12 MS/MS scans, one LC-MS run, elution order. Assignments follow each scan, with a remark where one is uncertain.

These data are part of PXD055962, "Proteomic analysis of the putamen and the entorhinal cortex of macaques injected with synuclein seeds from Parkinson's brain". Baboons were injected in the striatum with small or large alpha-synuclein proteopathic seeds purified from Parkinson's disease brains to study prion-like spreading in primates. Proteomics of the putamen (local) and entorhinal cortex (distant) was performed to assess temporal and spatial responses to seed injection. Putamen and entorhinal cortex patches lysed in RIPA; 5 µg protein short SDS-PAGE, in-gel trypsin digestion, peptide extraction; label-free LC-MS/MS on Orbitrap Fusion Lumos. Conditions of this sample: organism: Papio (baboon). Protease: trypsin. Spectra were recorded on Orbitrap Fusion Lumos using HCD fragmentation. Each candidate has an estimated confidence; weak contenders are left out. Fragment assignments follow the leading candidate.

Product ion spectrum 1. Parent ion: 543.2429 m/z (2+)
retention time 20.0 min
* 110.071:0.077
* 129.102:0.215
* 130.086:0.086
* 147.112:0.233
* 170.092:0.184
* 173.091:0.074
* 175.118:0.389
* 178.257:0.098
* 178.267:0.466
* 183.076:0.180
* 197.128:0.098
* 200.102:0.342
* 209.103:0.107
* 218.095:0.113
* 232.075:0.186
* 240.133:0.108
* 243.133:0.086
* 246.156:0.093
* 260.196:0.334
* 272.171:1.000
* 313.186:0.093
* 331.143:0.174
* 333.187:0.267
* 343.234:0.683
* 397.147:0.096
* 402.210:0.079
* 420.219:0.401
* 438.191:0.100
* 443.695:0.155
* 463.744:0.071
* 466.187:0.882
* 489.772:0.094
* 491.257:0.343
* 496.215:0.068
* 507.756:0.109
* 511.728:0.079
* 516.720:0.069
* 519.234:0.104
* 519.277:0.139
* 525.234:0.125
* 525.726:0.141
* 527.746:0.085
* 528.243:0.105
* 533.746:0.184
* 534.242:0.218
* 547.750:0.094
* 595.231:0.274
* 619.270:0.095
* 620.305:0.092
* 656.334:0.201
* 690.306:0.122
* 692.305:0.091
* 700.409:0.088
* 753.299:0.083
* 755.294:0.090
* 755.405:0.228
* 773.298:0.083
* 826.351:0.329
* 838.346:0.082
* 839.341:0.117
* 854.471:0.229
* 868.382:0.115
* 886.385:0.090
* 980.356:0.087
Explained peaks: b4 466.187 | y4 420.219 | y1 175.118 | y5 491.257 | b2 200.102 | b5 595.231 | y3 333.187 | p-H2O(2+) 534.242 | b2-NH3 183.076 | y8(2+) 443.695 | a4 438.191 | b3 313.186 | y2 246.156 | y6 620.305 | y7-H2O 755.294 | y8 886.385 | b7 753.299 | y7 773.298 | y4-H2O 402.210
First choice: AQLEEASSAR with an aluminium ion in place of three protons (+23.958 Da); the site is not settled
How sure: probable
Protein match: Vimentin (INA, A0A096P6G7)

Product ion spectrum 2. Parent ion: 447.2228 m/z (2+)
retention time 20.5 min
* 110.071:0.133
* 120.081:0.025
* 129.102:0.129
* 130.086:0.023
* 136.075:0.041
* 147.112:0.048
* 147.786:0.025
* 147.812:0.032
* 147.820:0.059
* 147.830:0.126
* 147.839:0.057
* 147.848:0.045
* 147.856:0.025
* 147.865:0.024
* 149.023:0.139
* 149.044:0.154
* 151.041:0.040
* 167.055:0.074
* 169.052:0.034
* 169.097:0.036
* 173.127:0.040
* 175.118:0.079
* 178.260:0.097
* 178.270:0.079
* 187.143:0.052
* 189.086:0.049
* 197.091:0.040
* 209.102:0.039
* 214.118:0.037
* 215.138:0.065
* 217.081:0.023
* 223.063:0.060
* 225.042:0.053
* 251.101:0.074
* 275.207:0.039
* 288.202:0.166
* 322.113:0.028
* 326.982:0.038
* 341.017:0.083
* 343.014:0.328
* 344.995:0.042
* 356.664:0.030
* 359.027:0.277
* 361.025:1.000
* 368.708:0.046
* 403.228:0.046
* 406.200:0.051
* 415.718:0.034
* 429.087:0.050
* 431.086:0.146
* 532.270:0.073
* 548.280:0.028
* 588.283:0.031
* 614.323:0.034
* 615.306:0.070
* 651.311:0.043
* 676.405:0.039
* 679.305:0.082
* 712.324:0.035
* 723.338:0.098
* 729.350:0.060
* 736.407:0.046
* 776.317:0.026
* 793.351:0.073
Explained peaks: y2 288.202 | y5 679.305 | y1 175.118 | y4 532.270 | y5-CH4SO 615.306 | b2 215.138 | a2 187.143 | y3 403.228
First choice: LTM[Oxidation]EDIR
How sure: probable
Calculated monoisotopic mass: 892.4324 Da | Backbone bonds with an ion: 5 of 6 | Protein match: Phosphatidylinositol transfer protein beta isoform (PITPNB, A0A2I3MVJ6)

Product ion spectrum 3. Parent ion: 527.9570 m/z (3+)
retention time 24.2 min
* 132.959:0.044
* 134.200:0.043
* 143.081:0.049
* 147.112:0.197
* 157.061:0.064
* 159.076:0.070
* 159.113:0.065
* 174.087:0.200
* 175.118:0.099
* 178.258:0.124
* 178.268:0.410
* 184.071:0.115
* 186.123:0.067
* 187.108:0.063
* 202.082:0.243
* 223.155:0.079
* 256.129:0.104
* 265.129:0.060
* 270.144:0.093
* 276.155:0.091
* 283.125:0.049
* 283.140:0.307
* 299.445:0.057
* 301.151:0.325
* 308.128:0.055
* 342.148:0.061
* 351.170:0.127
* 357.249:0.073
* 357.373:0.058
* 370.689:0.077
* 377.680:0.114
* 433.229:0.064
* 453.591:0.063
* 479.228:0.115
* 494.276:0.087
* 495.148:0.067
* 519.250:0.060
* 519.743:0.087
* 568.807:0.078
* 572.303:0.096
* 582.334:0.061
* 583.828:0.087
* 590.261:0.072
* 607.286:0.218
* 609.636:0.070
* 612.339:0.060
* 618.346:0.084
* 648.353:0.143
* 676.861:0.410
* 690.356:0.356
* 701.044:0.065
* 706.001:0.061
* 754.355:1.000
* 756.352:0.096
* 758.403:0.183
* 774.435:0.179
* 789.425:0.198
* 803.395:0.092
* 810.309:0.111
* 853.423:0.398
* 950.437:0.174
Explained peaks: y1 147.112 | y8 774.435 | y13(2+) 648.353 | b5 572.303 | b2-NH3 270.144 | y2 276.155 | y12(2+) 583.828 | y6 618.346 | b11(2+) 568.807 | b1 159.076 | b8(2+) 433.229
First choice: [Carbamidomethyl]-TKEGVVHGVATVAEK
How sure: outside chance
Other possibilities: TK[Carbamidomethyl]EGVVHGVATVAEK [outside chance]
The doubt is over which residue is modified.

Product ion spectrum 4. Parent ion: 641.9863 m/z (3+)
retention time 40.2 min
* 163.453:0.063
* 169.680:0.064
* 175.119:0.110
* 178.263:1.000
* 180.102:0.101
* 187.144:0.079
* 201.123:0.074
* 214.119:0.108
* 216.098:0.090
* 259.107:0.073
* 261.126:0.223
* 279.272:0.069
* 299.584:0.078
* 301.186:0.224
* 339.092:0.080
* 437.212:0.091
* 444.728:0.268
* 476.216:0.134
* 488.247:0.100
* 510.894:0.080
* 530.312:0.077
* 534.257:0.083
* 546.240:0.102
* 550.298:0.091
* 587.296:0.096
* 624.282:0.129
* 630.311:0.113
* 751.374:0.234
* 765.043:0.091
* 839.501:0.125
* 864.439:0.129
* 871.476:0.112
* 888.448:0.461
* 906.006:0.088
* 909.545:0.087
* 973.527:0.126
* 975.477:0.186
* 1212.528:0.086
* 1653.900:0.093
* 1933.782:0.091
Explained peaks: y7 888.448 | y7(2+) 444.728 | b7 751.374 | y8 975.477 | y8(2+) 488.247 | y10(2+) 587.296 | b4 437.212 | b5 550.298 | a2 201.123
First choice: LDHALNSPTSPC[Carbamidomethyl]E[Methyl]EVIK
How sure: outside chance
Other possibilities: LDHALNSPTSPC[Carbamidomethyl]EE[Methyl]VIK [outside chance]
The doubt is over which residue is modified.

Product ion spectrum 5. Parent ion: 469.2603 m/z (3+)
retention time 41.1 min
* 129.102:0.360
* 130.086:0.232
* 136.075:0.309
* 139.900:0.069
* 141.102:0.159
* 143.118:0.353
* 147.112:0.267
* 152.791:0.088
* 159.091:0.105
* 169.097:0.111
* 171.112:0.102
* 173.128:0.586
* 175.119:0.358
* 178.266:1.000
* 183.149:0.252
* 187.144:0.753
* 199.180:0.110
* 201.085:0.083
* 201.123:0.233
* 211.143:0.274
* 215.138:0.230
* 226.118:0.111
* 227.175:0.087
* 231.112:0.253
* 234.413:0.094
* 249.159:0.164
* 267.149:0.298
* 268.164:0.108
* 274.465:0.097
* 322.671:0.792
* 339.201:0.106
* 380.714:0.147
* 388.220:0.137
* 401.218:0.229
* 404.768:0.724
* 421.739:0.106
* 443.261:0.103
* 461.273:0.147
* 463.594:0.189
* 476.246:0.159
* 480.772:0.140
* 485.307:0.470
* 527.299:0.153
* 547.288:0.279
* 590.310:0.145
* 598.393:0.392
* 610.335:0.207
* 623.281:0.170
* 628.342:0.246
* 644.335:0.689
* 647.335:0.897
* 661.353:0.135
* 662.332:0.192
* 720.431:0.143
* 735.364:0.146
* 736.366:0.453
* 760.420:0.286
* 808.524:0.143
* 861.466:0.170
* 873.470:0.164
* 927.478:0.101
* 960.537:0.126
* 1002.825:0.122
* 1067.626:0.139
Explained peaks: y5 647.335 | y1-H2O 129.102 | y6 760.420 | y1 147.112 | b6-H2O 628.342 | y1-NH3 130.086 | y7 861.466 | b5-H2O 527.299 | y3 461.273 | y6(2+) 380.714 | y4 590.310 | y8(2+) 480.772 | y8 960.537 | y3-H2O 443.261
First choice: QFGIVTIGEEK[Carbamidomethyl]K
How sure: uncertain
Other possibilities: QFGIVTIGEE[Carbamidomethyl]KK [outside chance]
The doubt is over which residue is modified.

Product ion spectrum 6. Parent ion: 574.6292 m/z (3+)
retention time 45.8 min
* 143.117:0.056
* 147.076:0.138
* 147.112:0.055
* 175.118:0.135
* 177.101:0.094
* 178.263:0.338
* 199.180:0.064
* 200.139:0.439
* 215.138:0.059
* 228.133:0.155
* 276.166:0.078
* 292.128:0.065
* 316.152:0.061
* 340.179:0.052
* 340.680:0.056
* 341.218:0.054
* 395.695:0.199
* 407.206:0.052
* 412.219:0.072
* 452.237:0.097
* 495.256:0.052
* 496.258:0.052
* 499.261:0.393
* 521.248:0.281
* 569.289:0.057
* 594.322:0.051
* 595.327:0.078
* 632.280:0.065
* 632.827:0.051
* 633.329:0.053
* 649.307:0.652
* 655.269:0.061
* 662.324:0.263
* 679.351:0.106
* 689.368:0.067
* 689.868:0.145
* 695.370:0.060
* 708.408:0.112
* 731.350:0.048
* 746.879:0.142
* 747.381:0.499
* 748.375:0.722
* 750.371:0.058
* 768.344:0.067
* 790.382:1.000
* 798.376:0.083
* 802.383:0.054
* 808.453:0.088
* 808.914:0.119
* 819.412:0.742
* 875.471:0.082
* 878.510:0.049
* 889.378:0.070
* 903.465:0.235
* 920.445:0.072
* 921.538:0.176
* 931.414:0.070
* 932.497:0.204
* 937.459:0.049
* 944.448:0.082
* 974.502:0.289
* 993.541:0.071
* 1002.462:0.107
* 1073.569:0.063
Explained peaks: b6 790.382 | y7 819.412 | y6 748.375 | y5 649.307 | internal-VQ-CO 200.139 | b4 499.261 | b8 974.502 | y4 521.248 | b5 662.324 | b7 903.465 | y8 932.497 | b6(2+) 395.695 | internal-VQ 228.133 | y1 175.118 | b7(2+) 452.237 | a7 875.471 | y2 276.166 | internal-YQ 292.128 | y5-NH3 632.280 | b9 1073.569 | y5-H2O(2+) 316.152 | y7-NH3 802.383 | y3 407.206 | y6-NH3 731.350
First choice: NRLDYQIAVQNMTR
How sure: favoured

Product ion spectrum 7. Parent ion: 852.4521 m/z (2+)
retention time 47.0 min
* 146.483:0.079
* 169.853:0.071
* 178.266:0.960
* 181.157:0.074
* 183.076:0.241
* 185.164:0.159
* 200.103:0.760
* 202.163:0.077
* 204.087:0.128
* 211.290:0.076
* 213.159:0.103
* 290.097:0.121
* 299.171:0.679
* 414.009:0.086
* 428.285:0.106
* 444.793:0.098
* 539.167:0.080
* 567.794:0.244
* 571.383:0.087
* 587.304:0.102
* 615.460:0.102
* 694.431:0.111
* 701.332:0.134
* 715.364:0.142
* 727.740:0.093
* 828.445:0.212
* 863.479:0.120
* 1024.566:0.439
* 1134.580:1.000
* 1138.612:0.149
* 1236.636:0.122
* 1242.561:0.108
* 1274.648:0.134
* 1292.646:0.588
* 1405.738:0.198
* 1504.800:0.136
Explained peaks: y10 1134.580 | b2 200.103 | b3 299.171 | y12 1292.646 | y10(2+) 567.794 | b2-NH3 183.076 | y13 1405.738 | internal-VI-CO 185.164 | y14 1504.800 | y12-H2O 1274.648 | internal-PC[Propionamide]STQI 701.332 | y8 863.479 | internal-VI 213.159
First choice: AQVIGTPC[Propionamide]STQISSLK
How sure: uncertain

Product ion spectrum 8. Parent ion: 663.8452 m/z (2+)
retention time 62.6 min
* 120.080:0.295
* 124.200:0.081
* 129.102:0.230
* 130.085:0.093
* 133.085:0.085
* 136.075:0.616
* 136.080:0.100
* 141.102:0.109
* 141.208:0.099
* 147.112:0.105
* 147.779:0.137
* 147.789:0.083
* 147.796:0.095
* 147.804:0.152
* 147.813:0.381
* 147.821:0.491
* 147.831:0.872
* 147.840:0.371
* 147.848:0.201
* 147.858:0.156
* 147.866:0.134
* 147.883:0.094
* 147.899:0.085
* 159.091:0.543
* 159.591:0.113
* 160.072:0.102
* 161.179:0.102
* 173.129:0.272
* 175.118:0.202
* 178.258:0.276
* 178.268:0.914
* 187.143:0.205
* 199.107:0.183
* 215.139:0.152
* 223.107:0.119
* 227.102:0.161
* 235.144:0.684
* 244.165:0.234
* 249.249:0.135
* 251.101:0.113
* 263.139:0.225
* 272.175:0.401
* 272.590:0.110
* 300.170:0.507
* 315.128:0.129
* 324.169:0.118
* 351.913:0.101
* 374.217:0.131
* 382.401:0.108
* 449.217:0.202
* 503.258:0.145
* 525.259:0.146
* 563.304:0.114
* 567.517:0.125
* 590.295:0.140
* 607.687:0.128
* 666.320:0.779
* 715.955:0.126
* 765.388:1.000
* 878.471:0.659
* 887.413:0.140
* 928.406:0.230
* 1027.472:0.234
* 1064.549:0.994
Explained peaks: y6 765.388 | y8 1064.549 | y5 666.320 | a2 235.144 | y7 878.471 | immonium Y 136.075 | immonium W 159.091 | b2 263.139 | y1 175.118 | b3 449.217 | y4 503.258 | y3 374.217
First choice: YVWLVYEQAR
How sure: secure
Calculated monoisotopic mass: 1325.6768 Da | Backbone bonds with an ion: 7 of 9 | Protein match: Phosphatidylethanolamine-binding protein 1 (PEBP1, A0A2I3M4D9)

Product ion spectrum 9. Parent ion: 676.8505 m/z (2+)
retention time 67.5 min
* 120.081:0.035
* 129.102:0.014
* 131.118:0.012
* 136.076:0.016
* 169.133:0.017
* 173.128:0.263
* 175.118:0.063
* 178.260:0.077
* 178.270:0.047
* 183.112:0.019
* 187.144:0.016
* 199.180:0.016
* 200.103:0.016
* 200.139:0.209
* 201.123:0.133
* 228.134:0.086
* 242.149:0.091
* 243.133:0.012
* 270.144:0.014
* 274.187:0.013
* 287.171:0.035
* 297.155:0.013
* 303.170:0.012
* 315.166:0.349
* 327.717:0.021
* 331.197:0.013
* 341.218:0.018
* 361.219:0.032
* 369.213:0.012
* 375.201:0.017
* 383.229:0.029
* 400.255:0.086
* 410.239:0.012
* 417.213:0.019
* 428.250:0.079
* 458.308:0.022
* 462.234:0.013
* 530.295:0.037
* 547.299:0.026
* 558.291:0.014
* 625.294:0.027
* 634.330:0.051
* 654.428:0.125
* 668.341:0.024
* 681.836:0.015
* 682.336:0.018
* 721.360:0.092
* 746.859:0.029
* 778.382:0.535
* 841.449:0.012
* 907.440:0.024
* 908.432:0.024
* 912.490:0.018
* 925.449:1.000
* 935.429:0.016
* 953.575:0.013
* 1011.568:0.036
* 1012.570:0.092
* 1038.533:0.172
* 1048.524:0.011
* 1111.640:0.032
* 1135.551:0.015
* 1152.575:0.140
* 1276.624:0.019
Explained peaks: y8 925.449 | y7 778.382 | b3 315.166 | a2 173.128 | internal-LN-CO 200.139 | y9 1038.533 | y10 1152.575 | b2 201.123 | y6 721.360 | a4 400.255 | internal-LN 228.134 | b4 428.250 | y1 175.118 | y5 634.330 | immonium F 120.081 | a3 287.171 | y3 361.219 | y4 547.299 | y8-H2O 907.440 | p-NH3(2+) 668.341 | y8-NH3 908.432 | b2-H2O 183.112 | internal-LNI 341.218 | internal-NIF 375.201 | y10-NH3 1135.551 | b5-NH3 558.291 | y2 274.187 | b3-H2O 297.155 | b4-H2O 410.239
First choice: SLNIFGSSWSVR
How sure: secure
Calculated monoisotopic mass: 1351.6884 Da | Backbone bonds with an ion: 10 of 11 | Protein match: V-type proton ATPase subunit a (ATP6V0A1, A0A2I3LMH7)

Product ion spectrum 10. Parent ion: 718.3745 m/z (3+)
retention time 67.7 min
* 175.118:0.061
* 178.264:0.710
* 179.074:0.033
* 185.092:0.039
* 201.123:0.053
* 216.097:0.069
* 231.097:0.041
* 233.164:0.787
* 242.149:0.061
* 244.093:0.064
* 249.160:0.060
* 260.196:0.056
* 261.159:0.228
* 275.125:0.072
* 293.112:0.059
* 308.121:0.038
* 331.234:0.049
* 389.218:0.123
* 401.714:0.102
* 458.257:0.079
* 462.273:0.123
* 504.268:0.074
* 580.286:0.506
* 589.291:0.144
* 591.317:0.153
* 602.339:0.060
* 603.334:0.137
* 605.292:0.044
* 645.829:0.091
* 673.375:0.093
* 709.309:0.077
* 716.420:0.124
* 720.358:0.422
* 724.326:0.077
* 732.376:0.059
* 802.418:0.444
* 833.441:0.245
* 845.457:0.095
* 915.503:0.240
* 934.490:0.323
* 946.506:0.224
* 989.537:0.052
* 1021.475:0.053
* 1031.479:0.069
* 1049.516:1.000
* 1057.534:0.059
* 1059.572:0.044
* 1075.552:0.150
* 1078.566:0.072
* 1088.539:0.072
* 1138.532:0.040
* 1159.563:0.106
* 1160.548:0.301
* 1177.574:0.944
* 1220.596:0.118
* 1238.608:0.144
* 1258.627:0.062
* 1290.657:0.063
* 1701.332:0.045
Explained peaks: -
First choice: none found

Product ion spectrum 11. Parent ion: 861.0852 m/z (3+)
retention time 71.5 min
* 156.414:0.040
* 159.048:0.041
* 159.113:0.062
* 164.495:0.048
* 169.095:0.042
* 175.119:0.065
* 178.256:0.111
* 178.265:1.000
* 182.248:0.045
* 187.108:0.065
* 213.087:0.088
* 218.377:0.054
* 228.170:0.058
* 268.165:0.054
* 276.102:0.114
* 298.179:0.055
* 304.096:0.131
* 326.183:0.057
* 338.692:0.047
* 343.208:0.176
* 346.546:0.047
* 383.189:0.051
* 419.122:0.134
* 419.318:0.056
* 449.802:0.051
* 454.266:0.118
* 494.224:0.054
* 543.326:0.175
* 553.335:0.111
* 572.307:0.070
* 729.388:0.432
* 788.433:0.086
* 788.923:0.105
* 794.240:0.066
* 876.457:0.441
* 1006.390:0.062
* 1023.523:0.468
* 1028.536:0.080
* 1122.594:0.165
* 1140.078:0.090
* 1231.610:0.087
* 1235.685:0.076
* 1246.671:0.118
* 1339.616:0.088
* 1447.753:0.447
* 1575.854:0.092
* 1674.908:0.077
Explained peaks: y9 1023.523 | y13 1447.753 | y8 876.457 | y7 729.388 | y3 343.208 | y5 543.326 | y10 1122.594 | b3 419.122 | b2 304.096 | internal-KPDI 454.266 | a2 276.102 | y14 1575.854 | internal-PD 213.087 | y14(2+) 788.433 | y15 1674.908 | y11 1235.685 | internal-PDIVF 572.307 | b6 794.240 | y1 175.119 | b8 1006.390 | internal-VK 228.170 | y3-NH3 326.183
First choice: C[Carbamidomethyl]E[Methyl]DC[Carbamidomethyl]QSLVKPDIVFFGESLPAR
How sure: probable
Calculated monoisotopic mass: 2580.2352 Da | Backbone bonds with an ion: 14 of 21 | Protein match: NAD-dependent protein deacetylase (SIRT2, A0A0A0MVF2)

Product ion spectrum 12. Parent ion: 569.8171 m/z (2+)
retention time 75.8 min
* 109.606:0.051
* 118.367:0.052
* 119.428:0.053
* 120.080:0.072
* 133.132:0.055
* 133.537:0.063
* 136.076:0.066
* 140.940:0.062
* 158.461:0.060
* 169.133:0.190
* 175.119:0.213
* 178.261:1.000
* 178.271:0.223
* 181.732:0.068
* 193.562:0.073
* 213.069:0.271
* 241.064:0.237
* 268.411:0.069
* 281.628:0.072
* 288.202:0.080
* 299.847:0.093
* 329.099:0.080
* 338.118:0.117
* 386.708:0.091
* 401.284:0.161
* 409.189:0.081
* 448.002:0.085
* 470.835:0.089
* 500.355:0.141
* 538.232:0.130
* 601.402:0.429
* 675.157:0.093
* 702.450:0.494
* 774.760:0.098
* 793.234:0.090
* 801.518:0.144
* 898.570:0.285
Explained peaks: y6 702.450 | y5 601.402 | y8 898.570 | a2 213.069 | b2 241.064 | y1 175.119 | y3 401.284 | y7 801.518 | y4 500.355 | b5 538.232 | b3 338.118 | y2 288.202
First choice: C[Pyro-carbamidomethyl]PPVTTVLIR
How sure: favoured